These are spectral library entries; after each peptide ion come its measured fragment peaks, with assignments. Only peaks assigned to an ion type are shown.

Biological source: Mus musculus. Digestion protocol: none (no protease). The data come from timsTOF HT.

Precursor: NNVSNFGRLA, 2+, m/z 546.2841
311.133	10	b3-17
328.160	20	b3
398.171	10	b4-17
416.261	20	y4
537.766	12	precursor-17^2
563.329	29	y5
677.380	37	y6
764.409	100	y7
863.465	29	y8
P(correct): 99%

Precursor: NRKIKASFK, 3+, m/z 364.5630
254.122	19	b2-17
271.149	18	b2
282.160	5	y5-17^2
287.170	6	internal KAS
294.179	33	y2
320.711	19	b5^2
347.229	13	b6-18^2
356.236	9	b6^2
381.213	18	y3
382.217	24	b3-17
399.245	100	b3
434.244	11	y4-18
452.249	60	y4
484.333	46	a4
494.318	6	b4-18
495.304	19	b4-17
512.331	49	b4
562.336	6	y5-18
580.344	39	y5
640.432	33	b5
780.490	6	b7-18
P(correct): 99%